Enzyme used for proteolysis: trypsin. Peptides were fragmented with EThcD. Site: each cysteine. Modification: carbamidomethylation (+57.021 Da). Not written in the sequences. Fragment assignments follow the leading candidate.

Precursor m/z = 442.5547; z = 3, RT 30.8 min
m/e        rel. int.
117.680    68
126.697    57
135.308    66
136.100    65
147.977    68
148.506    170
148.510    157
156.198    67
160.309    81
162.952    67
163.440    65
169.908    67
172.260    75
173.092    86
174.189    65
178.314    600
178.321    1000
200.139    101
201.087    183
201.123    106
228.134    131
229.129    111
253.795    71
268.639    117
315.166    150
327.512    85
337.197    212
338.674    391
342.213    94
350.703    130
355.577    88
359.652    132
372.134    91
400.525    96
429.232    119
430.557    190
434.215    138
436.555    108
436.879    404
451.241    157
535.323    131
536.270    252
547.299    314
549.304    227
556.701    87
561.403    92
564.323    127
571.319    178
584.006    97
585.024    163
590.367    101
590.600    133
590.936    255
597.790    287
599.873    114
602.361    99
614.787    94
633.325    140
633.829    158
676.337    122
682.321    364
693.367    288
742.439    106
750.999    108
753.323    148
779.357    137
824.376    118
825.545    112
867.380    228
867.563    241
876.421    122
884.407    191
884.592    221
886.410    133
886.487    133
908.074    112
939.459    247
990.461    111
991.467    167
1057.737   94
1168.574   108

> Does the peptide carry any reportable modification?
None to report.

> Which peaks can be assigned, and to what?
{"536.270": "y4", "268.639": "y4++", "779.357": "y6", "876.421": "z7", "990.461": "z8", "434.215": "b3", "547.299": "b4", "676.337": "b5", "338.674": "b5++", "337.197": "c2", "451.241": "c3", "564.323": "c4", "693.367": "c5", "991.467": "z8+H", "436.555": "precursor-H2O+++", "436.879": "precursor-NH3+++"}

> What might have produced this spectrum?
RYNIENPYEK
Confidence: 99%
Runners-up: none in contention

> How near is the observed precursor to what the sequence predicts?
With a calculated m/z of 442.5543, the error comes to +0.8 ppm.

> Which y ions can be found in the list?
y4 and y6.

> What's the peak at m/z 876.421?
m/z 876.421: z7, the last 7 residues (IENPYEK), charge 1+.

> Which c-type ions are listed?
c2, c3, c4 and c5.